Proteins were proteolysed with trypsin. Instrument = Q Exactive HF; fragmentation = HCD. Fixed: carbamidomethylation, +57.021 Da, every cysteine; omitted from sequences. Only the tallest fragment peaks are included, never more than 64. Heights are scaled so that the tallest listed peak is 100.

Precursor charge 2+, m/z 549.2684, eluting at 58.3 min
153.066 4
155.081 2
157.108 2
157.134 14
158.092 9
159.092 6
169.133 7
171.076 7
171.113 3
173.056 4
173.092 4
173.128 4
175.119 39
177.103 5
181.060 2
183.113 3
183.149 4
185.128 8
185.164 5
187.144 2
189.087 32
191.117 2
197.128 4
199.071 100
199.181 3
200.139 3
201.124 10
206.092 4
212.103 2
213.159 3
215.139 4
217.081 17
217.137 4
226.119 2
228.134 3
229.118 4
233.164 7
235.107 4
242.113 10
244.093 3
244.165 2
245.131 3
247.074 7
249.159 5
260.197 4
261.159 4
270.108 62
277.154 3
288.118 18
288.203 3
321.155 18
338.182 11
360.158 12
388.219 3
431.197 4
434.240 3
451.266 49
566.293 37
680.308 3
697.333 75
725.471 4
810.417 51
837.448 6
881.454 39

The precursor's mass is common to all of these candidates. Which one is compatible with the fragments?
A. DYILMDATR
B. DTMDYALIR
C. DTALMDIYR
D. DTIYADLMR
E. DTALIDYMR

Candidate C. b and y ions that find a matching peak: 1 for A, 4 for B, 9 for C, 3 for D and 6 for E.

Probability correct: 99%
Fragment annotation: 175.12 y_1, 338.18 y_2, 451.27 y_3, 566.29 y_4, 697.33 y_5, 810.42 y_6, 881.45 y_7, 217.08 b_2, 288.12 b_3, 157.11 y_1-H2O, 158.09 y_1-NH3, 321.16 y_2-NH3, 434.24 y_3-NH3, 680.31 y_5-NH3, 199.07 b_2-H2O, 270.11 b_3-H2O, 189.09 a_2, 155.08 TA-H2O internal, 157.13 AL-CO internal, 173.09 TA internal, 185.13 AL internal, 201.12 DI-CO internal, 217.14 LM-CO internal, 229.12 DI internal, 245.13 LM internal, 247.07 MD internal, 249.16 IY-CO internal, 277.15 IY internal, 360.16 LMD internal, 431.20 ALMD internal